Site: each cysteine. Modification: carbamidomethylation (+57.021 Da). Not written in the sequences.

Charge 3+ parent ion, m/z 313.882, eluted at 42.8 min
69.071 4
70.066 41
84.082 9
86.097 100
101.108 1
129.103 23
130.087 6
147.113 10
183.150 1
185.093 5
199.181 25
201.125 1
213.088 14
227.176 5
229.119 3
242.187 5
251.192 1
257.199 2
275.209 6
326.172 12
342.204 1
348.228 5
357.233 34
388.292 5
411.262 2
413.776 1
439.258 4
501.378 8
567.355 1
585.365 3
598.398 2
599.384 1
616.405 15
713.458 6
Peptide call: ILPDILKK
Probability: 0.99
PTMs: none; Molecular formula: C45H82N10O11; Backbone bonds with an ion: 7 of 7; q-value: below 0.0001; Protein: Cystathionine beta-synthase (CBS, P35520); Observed mass: 938.624 Da; Stretches of unproven order: none
Ions assigned:
69.071 4 ?
70.066 41 imm. P
84.082 9 imm. K-NH3
86.097 100 imm. L/I
101.108 1 imm. K
129.103 23 y1-H2O
130.087 6 y1-NH3
147.113 10 y1
183.150 1 ?
185.093 5 int(PD-CO)
199.181 25 a2
201.125 1 int(DI-CO)
213.088 14 int(PD)
227.176 5 b2
229.119 3 int(DI)
242.187 5 int(LK)
251.192 1 y4++
257.199 2 y2-H2O
275.209 6 y2
326.172 12 int(LPD)
342.204 1 int(DIL)
348.228 5 y6-H2O++
357.233 34 y6++
388.292 5 y3
411.262 2 a4
413.776 1 y7++
439.258 4 b4
501.378 8 y4
567.355 1 int(PDILK)
585.365 3 ?
598.398 2 y5-H2O
599.384 1 y5-NH3
616.405 15 y5
713.458 6 y6

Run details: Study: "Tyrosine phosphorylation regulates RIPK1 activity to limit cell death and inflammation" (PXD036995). The sample material stems from Homo sapiens. Digested with trypsin. Fragmentation: HCD; instrument: Orbitrap Fusion.